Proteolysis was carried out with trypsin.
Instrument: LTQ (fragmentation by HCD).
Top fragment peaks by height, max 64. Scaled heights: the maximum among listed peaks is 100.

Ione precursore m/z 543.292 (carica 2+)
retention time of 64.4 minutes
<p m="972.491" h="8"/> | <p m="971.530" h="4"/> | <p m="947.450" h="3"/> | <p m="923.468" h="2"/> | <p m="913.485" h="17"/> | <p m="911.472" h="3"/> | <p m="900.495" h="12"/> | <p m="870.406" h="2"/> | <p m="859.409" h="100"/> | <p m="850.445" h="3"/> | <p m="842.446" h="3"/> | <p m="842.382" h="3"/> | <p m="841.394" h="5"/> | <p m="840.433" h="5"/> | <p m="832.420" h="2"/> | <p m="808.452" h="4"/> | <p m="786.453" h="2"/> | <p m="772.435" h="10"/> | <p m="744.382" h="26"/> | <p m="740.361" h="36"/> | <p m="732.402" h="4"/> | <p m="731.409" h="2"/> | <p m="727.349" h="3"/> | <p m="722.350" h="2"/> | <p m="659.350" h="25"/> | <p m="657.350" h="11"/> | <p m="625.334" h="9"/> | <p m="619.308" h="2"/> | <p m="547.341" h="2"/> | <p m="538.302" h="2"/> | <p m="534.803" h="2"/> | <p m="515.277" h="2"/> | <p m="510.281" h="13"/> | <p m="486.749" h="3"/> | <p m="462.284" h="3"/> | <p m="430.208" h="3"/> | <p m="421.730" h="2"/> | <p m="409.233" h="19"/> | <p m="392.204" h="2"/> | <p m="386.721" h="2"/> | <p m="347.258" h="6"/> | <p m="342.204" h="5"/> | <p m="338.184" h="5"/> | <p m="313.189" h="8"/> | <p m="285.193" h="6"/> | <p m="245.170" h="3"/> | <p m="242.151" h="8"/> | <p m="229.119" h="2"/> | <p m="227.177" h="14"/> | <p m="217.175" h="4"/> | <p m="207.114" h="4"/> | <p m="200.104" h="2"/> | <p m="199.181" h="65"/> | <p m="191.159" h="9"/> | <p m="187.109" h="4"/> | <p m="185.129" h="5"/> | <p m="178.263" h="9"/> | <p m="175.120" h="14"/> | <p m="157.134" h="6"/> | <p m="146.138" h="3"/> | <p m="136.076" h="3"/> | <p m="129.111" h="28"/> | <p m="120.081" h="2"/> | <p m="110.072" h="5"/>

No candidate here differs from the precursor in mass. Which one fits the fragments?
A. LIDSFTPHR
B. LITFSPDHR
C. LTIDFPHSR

Option A, LIDSFTPHR.

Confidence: 99%
Matched peaks: y(1) (175.120), y(3) (409.233), y(4) (510.281), y(5) (657.350), y(6) (744.382), y(7) (859.409), y(7)++ (430.208), y(8) (972.491), y(8)++ (486.749), b(2) (227.177), b(3) (342.204), b(8) (911.472), y(3)-NH3 (392.204), y(6)-NH3 (727.349), y(7)-H2O (841.394), y(7)-NH3 (842.382), a(2) (199.181), internal-ID (229.119), imm(H) (110.072), imm(F) (120.081)